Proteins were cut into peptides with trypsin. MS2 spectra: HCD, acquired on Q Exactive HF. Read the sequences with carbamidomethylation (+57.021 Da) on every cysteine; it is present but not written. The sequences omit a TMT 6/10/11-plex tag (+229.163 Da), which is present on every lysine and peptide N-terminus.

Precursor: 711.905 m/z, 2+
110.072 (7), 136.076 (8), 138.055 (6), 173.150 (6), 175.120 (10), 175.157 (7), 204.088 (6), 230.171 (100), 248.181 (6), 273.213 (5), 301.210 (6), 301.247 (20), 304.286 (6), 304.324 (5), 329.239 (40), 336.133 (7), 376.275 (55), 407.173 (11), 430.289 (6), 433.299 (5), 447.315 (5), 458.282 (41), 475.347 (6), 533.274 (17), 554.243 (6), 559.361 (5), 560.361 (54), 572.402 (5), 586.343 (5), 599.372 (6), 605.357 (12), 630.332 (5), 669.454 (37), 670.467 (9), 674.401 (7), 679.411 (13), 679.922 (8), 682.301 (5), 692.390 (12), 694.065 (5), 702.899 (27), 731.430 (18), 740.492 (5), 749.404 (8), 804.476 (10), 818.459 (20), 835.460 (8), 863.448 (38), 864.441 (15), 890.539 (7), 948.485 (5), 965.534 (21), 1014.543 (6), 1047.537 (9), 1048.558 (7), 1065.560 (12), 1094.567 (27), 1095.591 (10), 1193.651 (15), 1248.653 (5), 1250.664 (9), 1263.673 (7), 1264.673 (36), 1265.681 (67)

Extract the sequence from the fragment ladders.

The precursor, m/z 711.905 with charge state 2+, has neutral mass 1421.795 Da.

y series, reading in from the C-terminus, initial value water plus a proton (19.018):
y1 376.275: +357.257 = K(+229.16)
y3 560.361: +184.086 = a gap that could be P + S
y4 674.401: +114.040 = N
y5 731.430: +57.029 = G
y6 818.459: +87.029 = S
y7 965.534: +147.075 = F
y8 1094.567: +129.033 = E
MH+ exceeds the last y ion by 328.24, corresponding to V with the terminal +229.16

The b ladder begins at 1.007 (a proton) and is read from the N-terminus:
b1 329.239: +328.232 = V with the terminal +229.16
b2 458.282: +129.043 = E
b3 605.357: +147.075 = F
b4 692.390: +87.033 = S
b5 749.404: +57.014 = G
b6 863.448: +114.044 = N
b8 1047.537: +184.089 = a gap that could be P + S
The whole peptide (MH+ - H2O) lies 357.26 above the last b ion, matching K(+229.16)

Combined: VEFSGN<gap 184.089>K. These steps give only the mass of each gap.

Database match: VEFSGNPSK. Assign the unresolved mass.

184.089: PS, 184.085 by calculation
The peptide's calculated mass is 1421.792 Da.

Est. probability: 0.99
Assigned peaks: y1 at 376.275, y3 at 560.361, y4 at 674.401, y5 at 731.430, y6 at 818.459, y7 at 965.534, y8 at 1094.567, b1 at 329.239, b2 at 458.282, b3 at 605.357, b4 at 692.390, b5 at 749.404, b6 at 863.448, b8 at 1047.537, y7-17 at 948.485, a1 at 301.247, a2 at 430.289, p-18^2 at 702.899, tag ion at 230.171